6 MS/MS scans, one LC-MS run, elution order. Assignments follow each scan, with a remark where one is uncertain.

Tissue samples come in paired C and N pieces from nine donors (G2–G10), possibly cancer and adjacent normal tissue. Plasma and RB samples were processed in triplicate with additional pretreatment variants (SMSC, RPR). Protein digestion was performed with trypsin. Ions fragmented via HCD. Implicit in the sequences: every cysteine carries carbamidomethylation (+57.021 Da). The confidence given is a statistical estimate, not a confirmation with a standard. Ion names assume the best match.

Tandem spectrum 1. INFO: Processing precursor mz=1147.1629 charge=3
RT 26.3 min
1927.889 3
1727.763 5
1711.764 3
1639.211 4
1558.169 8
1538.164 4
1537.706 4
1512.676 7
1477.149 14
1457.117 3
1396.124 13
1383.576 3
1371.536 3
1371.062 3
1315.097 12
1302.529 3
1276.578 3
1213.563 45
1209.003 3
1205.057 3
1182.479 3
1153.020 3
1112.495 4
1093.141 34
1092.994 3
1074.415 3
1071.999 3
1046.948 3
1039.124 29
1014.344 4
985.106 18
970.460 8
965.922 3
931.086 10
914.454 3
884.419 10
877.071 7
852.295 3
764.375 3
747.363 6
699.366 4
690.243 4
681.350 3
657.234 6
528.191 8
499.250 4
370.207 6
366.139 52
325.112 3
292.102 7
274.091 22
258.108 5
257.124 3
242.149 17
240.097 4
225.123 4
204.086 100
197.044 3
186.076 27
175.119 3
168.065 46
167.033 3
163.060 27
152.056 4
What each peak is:
y1: 175.119
b2: 242.149
b3: 370.207
b4: 499.250
b6: 699.366
b9: 914.454
b2-NH3: 225.123
HexNAc-2H2O oxonium: 168.065
HexNAc-H2O oxonium: 186.076
HexNAc oxonium: 204.086
HexHexNAc oxonium: 366.139
Hex2HexNAc oxonium: 528.191
Y2^3: 877.071
Y3^3: 931.086
Y4^3: 985.106
Y5^3: 1039.124
Y1^2: 1213.563
Y2^2: 1315.097
Y3^2: 1396.124
Y4^2: 1477.149
Y5^2: 1558.169
internal QE-H2O: 240.097
internal QQ: 257.124
internal QE: 258.108
Candidates, best first:
  IQQESLGSAPLMGDDHPNASR with an N-glycan of about 1216 Da, composition not settled | 90%

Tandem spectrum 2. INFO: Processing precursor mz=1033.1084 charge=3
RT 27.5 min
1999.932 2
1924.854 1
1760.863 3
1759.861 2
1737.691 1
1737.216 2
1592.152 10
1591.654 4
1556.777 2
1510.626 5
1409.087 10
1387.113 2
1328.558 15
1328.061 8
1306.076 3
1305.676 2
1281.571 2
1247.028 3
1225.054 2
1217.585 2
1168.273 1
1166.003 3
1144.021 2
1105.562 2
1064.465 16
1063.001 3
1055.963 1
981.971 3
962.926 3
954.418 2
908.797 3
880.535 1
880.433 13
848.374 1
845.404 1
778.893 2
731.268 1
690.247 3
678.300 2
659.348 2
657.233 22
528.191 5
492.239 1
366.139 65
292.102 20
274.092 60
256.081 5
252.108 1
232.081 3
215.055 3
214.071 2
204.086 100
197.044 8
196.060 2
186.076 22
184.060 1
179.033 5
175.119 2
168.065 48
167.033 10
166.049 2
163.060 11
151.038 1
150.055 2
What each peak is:
y1: 175.119
y5: 659.348
y7: 845.404
y9: 1105.562
y11: 1305.676
b2: 252.108
b8-H2O: 880.433
HexNAc-2H2O oxonium: 168.065
HexNAc-H2O oxonium: 186.076
HexNAc oxonium: 204.086
HexHexNAc oxonium: 366.139
Hex2HexNAc oxonium: 528.191
Y0^2: 778.893
Y2^2: 981.971
Y3^2: 1063.001
Y4^2: 1144.021
Y5^2: 1225.054
Y0: 1556.777
Y1: 1759.861
Y1 isotope: 1760.863
Candidates, best first:
  NHSIFLADINQER with an N-glycan of about 1541 Da, composition not settled | 90%

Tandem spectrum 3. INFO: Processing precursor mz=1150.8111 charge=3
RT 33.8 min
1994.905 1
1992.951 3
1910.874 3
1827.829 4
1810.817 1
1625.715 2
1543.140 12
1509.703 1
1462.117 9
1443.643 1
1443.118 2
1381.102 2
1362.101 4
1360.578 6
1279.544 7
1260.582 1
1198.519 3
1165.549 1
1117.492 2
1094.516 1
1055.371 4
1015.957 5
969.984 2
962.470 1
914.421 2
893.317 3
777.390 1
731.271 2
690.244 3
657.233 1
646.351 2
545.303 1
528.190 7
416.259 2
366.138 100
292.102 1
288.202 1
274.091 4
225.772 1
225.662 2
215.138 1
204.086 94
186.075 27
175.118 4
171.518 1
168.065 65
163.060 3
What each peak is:
y1: 175.118
y2: 288.202
y3: 416.259
y4: 545.303
y5: 646.351
y6: 777.390
y8: 962.470
HexNAc-2H2O oxonium: 168.065
HexNAc-H2O oxonium: 186.075
HexNAc oxonium: 204.086
HexHexNAc oxonium: 366.138
Hex2HexNAc oxonium: 528.190
Y0^2: 914.421
Y1^2: 1015.957
Y2^2: 1117.492
Y3^2: 1198.519
Y4^2: 1279.544
Y5^2: 1360.578
Y0: 1827.829
Candidates, best first:
  GTFTDCALANMTEQIR with an N-glycan of about 1623 Da, composition not settled | 90%

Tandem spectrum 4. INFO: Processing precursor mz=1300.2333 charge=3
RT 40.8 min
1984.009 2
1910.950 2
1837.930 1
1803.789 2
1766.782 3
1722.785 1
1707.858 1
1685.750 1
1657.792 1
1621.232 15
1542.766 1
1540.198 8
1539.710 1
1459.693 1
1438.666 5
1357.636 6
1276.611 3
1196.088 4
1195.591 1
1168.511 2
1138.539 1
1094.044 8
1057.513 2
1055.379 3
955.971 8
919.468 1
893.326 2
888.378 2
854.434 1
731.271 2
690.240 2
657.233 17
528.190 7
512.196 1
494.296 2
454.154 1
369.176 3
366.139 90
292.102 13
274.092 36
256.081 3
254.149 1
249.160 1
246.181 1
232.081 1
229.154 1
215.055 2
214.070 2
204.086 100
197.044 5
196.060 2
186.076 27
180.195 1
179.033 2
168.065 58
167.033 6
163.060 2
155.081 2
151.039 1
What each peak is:
y2: 246.181
y4: 494.296
y16: 1707.858
y16^2: 854.434
y2-NH3: 229.154
a2: 249.160
HexNAc-2H2O oxonium: 168.065
HexNAc-H2O oxonium: 186.076
HexNAc oxonium: 204.086
HexHexNAc oxonium: 366.139
HexHexNAcFuc oxonium: 512.196
Hex2HexNAc oxonium: 528.190
Y1^2: 1094.044
Y2^2: 1195.591
Y3^2: 1276.611
Y4^2: 1357.636
Y5^2: 1438.666
Y0: 1984.009
internal PG: 155.081
internal PGV: 254.149
internal PGVD: 369.176
Y2^2 isotope: 1196.088
Candidates, best first:
  IYPGVDFGGEELNVTFVK carrying about 1915 Da of N-glycan of unsettled composition | 90%

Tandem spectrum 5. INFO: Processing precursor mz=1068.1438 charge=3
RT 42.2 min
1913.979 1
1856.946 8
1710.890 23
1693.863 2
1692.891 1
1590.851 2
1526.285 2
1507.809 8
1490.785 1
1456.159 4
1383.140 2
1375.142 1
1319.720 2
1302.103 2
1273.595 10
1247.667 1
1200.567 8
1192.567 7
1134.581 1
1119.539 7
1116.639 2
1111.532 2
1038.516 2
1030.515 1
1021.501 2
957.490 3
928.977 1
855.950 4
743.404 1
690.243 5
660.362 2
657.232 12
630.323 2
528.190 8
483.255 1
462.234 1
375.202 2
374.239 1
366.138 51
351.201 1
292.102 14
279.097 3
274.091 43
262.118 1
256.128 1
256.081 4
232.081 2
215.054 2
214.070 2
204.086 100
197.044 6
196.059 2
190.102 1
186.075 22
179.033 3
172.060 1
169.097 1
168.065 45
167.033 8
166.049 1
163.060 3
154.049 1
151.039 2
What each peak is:
y3: 374.239
y10: 1116.639
b2: 279.097
b9: 1021.501
b10: 1134.581
b11: 1247.667
HexNAc-2H2O oxonium: 168.065
HexNAc-H2O oxonium: 186.075
HexNAc oxonium: 204.086
NeuAc-H2O oxonium: 274.091
NeuAc oxonium: 292.102
HexHexNAc oxonium: 366.138
Hex2HexNAc oxonium: 528.190
HexHexNAcNeuAc oxonium: 657.232
Y1^2: 855.950
Y1+Fuc^2: 928.977
Y2^2: 957.490
Y2+Fuc^2: 1030.515
Y3^2: 1038.516
Y4^2: 1119.539
Y5^2: 1200.567
Y0: 1507.809
Y1: 1710.890
Y1+Fuc: 1856.946
Y2: 1913.979
internal PA: 169.097
internal PAS: 256.128
internal NF: 262.118
internal INF: 375.202
internal SINF: 462.234
internal PASIN: 483.255
internal PASINF: 630.323
Candidates, best first:
  YDLPASINFILN(+1694.60)K | 90%

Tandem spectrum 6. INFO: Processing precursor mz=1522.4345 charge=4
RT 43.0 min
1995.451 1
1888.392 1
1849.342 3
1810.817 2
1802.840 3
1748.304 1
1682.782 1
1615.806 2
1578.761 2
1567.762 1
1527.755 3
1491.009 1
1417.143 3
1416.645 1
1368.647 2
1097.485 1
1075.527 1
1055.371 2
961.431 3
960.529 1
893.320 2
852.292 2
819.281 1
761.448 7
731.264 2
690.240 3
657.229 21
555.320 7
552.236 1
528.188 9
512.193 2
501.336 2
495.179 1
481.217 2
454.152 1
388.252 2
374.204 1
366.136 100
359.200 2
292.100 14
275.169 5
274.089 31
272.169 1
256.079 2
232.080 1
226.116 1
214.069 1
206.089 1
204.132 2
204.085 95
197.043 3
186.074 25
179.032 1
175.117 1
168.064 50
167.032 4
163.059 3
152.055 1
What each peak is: nothing assigned
Candidates, best first: not identified